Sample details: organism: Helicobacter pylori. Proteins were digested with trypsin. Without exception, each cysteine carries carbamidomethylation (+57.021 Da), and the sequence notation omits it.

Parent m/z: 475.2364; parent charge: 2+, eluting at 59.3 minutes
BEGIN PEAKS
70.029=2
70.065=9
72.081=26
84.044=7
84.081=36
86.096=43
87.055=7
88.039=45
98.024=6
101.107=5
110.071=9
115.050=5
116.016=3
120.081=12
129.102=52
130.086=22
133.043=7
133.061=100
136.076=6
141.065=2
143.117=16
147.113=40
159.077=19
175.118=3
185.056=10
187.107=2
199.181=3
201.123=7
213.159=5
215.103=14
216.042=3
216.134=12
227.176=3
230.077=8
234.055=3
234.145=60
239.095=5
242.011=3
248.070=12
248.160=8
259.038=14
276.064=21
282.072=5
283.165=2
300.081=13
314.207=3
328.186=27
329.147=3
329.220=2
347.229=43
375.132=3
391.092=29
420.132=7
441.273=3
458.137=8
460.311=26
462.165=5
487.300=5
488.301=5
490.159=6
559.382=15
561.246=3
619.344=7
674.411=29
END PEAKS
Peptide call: DCDVILSK (99%)
Precursor mass error: -0.4 ppm; Bond coverage: 6 of 7; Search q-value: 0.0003; Order taken from the database: D1-C2
Peak identities:
BEGIN PEAKS
70.029=2 = none
70.065=9 = none
72.081=26 = Imm-V
84.044=7 = none
84.081=36 = Imm-K-17
86.096=43 = Imm-L/I
87.055=7 = none
88.039=45 = a1
98.024=6 = none
101.107=5 = Imm-K
110.071=9 = none
115.050=5 = none
116.016=3 = none
120.081=12 = none
129.102=52 = y1-18
130.086=22 = y1-17
133.043=7 = Imm-C(cam)
133.061=100 = none
136.076=6 = none
141.065=2 = none
143.117=16 = none
147.113=40 = y1
159.077=19 = none
175.118=3 = none
185.056=10 = none
187.107=2 = int(DV-28)
199.181=3 = int(IL-28)
201.123=7 = int(LS)
213.159=5 = int(VI)
215.103=14 = int(DV)
216.042=3 = none
216.134=12 = y2-18
227.176=3 = int(IL)
230.077=8 = none
234.055=3 = none
234.145=60 = y2
239.095=5 = none
242.011=3 = none
248.070=12 = a2
248.160=8 = none
259.038=14 = none
276.064=21 = b2
282.072=5 = none
283.165=2 = none
300.081=13 = none
314.207=3 = int(ILS)
328.186=27 = int(DVI)
329.147=3 = none
329.220=2 = y3-18
347.229=43 = y3
375.132=3 = int(CDV)
391.092=29 = b3
420.132=7 = none
441.273=3 = int(DVIL)
458.137=8 = none
460.311=26 = y4
462.165=5 = a4
487.300=5 = none
488.301=5 = none
490.159=6 = b4
559.382=15 = y5
561.246=3 = none
619.344=7 = none
674.411=29 = y6
END PEAKS